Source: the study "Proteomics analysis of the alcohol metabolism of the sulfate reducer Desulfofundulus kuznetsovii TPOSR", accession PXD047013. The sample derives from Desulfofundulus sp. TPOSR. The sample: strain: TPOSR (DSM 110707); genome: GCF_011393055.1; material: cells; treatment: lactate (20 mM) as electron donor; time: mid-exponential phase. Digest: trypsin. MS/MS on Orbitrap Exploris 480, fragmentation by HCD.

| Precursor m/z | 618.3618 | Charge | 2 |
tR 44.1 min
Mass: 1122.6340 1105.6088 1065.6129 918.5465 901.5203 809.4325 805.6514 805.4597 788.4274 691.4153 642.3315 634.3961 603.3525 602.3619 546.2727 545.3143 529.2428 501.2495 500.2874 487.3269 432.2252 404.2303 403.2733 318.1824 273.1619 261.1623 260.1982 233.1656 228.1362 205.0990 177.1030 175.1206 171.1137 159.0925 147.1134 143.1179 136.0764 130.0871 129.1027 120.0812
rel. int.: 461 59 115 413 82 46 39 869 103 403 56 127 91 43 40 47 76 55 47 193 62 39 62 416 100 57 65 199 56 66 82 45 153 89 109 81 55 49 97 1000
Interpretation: IGFLNGFGGLIK
Probability correct: 99%
Modified residues: none
Molecular formula: C60H94N14O14
Monoisotopic mass: 1234.7074 Da
Precursor mass error: +1.3 ppm
Share of listed intensity explained: 86%
Order taken from the database: G8-L10
Assigned peaks:
* 147.1134 = y_1
* 260.1982 = y_2
* 487.3269 = y_5
* 634.3961 = y_6
* 691.4153 = y_7
* 805.4597 = y_8
* 918.5465 = y_9
* 1065.6129 = y_10
* 1122.6340 = y_11
* 171.1137 = b_2
* 318.1824 = b_3
* 545.3143 = b_5
* 129.1027 = y_1-H2O
* 130.0871 = y_1-NH3
* 788.4274 = y_8-NH3
* 901.5203 = y_9-NH3
* 1105.6088 = y_11-NH3
* 143.1179 = a_2
* 177.1030 = internal GF-CO
* 205.0990 = internal GF
* 228.1362 = internal LN
* 233.1656 = internal FL-CO
* 261.1623 = internal FL
* 432.2252 = internal GFLN
* 120.0812 = imm. F